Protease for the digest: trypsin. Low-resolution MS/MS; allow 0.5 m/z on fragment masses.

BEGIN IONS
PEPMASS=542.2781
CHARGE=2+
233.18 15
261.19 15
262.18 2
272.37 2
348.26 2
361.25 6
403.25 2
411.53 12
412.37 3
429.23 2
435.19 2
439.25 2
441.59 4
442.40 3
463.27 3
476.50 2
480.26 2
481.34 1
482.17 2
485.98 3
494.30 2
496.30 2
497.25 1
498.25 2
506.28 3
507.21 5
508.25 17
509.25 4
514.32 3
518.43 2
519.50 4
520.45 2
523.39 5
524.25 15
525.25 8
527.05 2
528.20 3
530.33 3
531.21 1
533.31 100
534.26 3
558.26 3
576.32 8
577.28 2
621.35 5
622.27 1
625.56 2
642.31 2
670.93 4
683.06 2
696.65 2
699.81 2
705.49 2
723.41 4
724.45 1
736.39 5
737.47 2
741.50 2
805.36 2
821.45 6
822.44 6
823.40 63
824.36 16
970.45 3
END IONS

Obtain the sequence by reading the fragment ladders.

The 2+ precursor ion, m/z 542.2781, has neutral mass 1082.542 Da.

y-ion ladder, read starting at the C-terminus, from H2O plus a proton (19.018):
y? 361.25: +342.23 = tentatively R + W, order unknown
y? 508.25: +147.00 = F
y? 621.35: +113.10 = L/I
y? 736.39: +115.04 = D
y? 823.40: +87.01 = S
y? 970.45: +147.05 = F
From the final y ion to the full peptide (MH+): 113.10 = L/I

Reading the b ions from the N-terminus, with a proton (1.007) as the start:
b2 261.19: +260.18 = tentatively E + M, or F + L/I, or L/I + M(+15.99), or P + Y, order unknown
b3 348.26: +87.07 = S
b4 463.27: +115.01 = D
b5 576.32: +113.05 = L/I
b6 723.41: +147.09 = F
Delta (MH+ - H2O - last b): 342.13 = tentatively R + W, order unknown

That gives LFSDLF[342.23]; these steps do not settle the rest. I and L are not distinguished.

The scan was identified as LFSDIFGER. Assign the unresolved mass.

Gap 342.23 -> GER (342.165)
Calculated mass 1082.540 Da; observed 1082.542 Da.

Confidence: very high, 99%
Peak labels:
p-H2O^2	533.31
y7	823.40
y4	508.25
y7+i	824.36
b2	261.19
a2	233.18
b5	576.32
y3	361.25
y5	621.35
y6	736.39
y4+i	509.25
b6	723.41
b4	463.27
y8	970.45
b5-H2O	558.26
b3	348.26
b5+i	577.28
y6+i	737.47
b6+i	724.45
y5+i	622.27